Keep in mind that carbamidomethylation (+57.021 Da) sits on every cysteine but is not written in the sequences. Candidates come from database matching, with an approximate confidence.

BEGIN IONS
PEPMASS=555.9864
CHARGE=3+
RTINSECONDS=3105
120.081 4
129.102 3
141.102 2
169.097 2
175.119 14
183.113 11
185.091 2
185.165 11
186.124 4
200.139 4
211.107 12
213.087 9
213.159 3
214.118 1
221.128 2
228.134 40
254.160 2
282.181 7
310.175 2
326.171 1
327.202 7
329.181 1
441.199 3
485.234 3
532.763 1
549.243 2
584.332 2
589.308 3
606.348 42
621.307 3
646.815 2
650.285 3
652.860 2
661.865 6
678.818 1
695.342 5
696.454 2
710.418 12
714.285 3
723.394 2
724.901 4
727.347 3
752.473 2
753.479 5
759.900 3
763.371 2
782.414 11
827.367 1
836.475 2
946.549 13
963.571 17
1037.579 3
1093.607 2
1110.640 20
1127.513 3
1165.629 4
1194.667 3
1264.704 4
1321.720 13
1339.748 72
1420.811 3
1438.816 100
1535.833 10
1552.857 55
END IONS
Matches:
1) LNVQTFPRPPLVER | 0.99
Modified residues: none
Calculated monoisotopic mass: 1664.9362 Da
Explained intensity: 79%
Source protein: DUF427 domain-containing protein (SMACR_06858, A0A8S8ZPK4)
Taxon: Sordaria macrospora
Precursor neutral mass: 1664.937 Da
Ion assignments: 175.119 is y(1); 710.418 is y(6); 963.571 is y(8); 1110.640 is y(9); 606.348 is y(10)++; 1339.748 is y(11); 1438.816 is y(12); 1552.857 is y(13); 228.134 is b(2); 327.202 is b(3); 946.549 is y(8)-NH3; 1093.607 is y(9)-NH3; 1194.667 is y(10)-NH3; 661.865 is y(11)-NH3++; 1420.811 is y(12)-H2O; 1535.833 is y(13)-NH3; 211.107 is b(2)-NH3; 310.175 is b(3)-NH3; 782.414 is b(7)-H2O; 200.139 is a(2); 185.165 is internal LV-CO; 186.124 is internal NV-CO; 213.159 is internal LV; 214.118 is internal NV; 254.160 is internal PR; 329.181 is internal VQT; 120.081 is immonium F

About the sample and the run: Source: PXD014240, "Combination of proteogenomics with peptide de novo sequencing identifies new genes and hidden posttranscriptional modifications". The sample was obtained from Sordaria macrospora. The sample: strain: R19027 (wild type); genotype: wild type; genome: PRJNA391581; material: mycelium; time: 7 days; medium: BMM liquid medium; method: trypsin digestion, pH 8. Digestion was done with trypsin.